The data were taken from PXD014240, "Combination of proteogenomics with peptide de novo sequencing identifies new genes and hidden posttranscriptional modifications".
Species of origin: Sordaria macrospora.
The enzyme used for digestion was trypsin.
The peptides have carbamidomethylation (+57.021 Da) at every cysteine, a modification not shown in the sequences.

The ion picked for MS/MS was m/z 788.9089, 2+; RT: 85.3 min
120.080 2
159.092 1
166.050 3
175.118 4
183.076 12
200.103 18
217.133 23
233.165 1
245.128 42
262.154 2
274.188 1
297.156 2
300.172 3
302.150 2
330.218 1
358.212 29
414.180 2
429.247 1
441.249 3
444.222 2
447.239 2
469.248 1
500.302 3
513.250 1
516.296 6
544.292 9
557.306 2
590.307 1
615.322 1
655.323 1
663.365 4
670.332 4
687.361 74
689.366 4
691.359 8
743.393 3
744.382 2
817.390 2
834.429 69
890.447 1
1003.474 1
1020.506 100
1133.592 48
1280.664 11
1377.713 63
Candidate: AQPFLWFPCGVVR - 0.99
Modified residues: only the fixed ones
Organism: Sordaria macrospora
Residues whose order the peaks leave open: A1-Q2, C9-V11
Fragment assignments:
120.080 2 Imm-F
159.092 1 Imm-W
166.050 3 unassigned
175.118 4 y1
183.076 12 b2-NH3
200.103 18 b2
217.133 23 int(PF-CO)
233.165 1 unassigned
245.128 42 int(PF)
262.154 2 unassigned
274.188 1 y2
297.156 2 b3
300.172 3 int(LW)
302.150 2 unassigned
330.218 1 unassigned
358.212 29 int(PFL)
414.180 2 int(PCGV)
429.247 1 unassigned
441.249 3 unassigned
444.222 2 b4
447.239 2 int(FLW)
469.248 1 unassigned
500.302 3 unassigned
513.250 1 int(PCGVV)
516.296 6 unassigned
544.292 9 int(PFLW)
557.306 2 b5
590.307 1 y5
615.322 1 unassigned
655.323 1 unassigned
663.365 4 unassigned
670.332 4 y6-NH3
687.361 74 y6
689.366 4 y11 2+
691.359 8 int(PFLWF)
743.393 3 b6
744.382 2 unassigned
817.390 2 unassigned
834.429 69 y7
890.447 1 b7
1003.474 1 y8-NH3
1020.506 100 y8
1133.592 48 y9
1280.664 11 y10
1377.713 63 y11